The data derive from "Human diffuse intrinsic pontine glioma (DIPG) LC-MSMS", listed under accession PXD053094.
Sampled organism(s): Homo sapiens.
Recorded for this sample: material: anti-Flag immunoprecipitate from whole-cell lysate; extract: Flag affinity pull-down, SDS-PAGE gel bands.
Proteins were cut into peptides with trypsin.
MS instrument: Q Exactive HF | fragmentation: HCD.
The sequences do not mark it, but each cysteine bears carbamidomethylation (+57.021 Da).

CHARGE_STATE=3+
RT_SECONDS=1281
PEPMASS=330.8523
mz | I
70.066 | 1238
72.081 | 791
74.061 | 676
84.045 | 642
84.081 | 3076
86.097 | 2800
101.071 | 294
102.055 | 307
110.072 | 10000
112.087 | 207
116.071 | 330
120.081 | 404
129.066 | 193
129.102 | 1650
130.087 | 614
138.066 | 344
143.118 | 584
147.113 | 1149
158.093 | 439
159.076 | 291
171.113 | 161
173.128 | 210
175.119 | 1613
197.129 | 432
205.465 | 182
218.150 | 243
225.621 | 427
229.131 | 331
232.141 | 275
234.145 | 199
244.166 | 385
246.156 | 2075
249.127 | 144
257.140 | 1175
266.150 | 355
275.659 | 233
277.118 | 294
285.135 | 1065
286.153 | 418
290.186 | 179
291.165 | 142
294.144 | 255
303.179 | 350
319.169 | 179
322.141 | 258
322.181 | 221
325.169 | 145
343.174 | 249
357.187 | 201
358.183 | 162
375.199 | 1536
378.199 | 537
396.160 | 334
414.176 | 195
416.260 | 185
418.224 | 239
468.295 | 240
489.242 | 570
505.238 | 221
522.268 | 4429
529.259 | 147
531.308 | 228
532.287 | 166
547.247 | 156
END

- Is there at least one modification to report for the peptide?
  No reportable modification.

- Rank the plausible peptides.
  KFHTVSGSK
Assignment confidence: 99%
Other contenders: n/a

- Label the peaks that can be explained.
  y1 147.113, y1(2+) 74.061, y2 234.145, y3 291.165, y4 378.199, y7(2+) 358.183, y1-H2O 129.102, y1-NH3 130.087, b4-NH3(2+) 249.127, prec-NH3(3+) 325.169, imm V 72.081, imm K-NH3 84.081, imm H 110.072, imm F 120.081